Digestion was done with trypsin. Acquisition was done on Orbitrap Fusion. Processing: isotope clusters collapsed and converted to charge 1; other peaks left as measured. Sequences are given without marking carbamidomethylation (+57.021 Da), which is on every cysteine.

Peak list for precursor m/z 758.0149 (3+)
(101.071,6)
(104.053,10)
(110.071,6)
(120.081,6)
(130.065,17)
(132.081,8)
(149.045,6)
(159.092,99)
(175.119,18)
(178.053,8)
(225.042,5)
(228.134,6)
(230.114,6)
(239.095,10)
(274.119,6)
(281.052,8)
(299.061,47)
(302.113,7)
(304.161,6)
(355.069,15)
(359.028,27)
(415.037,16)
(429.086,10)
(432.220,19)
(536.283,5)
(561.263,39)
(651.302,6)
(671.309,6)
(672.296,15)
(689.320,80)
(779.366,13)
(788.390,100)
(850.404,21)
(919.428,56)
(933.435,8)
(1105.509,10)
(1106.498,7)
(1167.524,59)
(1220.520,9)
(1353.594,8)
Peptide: LGEVHDGAATTDWMVQEQER
Match probability: 0.99
PTMs: none
Formula: C95H146N28O35S
Theoretical neutral mass: 2271.0226 Da
Intensity explained: 75%
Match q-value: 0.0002
Order not shown by the fragments: L1-H5, G7-A8, T10-D12
Peaks accounted for: 101.071 -> Imm-Q, 104.053 -> Imm-M, 110.071 -> Imm-H, 159.092 -> Imm-W, 175.119 -> y_1, 228.134 -> int VQ, 274.119 -> int DW-CO, 302.113 -> int DW, 304.161 -> y_2, 432.220 -> y_3, 536.283 -> b_5, 561.263 -> y_4, 651.302 -> b_6, 671.309 -> y_5-H2O, 672.296 -> y_5-NH3, 689.320 -> y_5, 779.366 -> b_8, 788.390 -> y_6, 850.404 -> b_9, 919.428 -> y_7, 933.435 -> b_10-H2O, 1105.509 -> y_8, 1167.524 -> b_12, 1353.594 -> b_13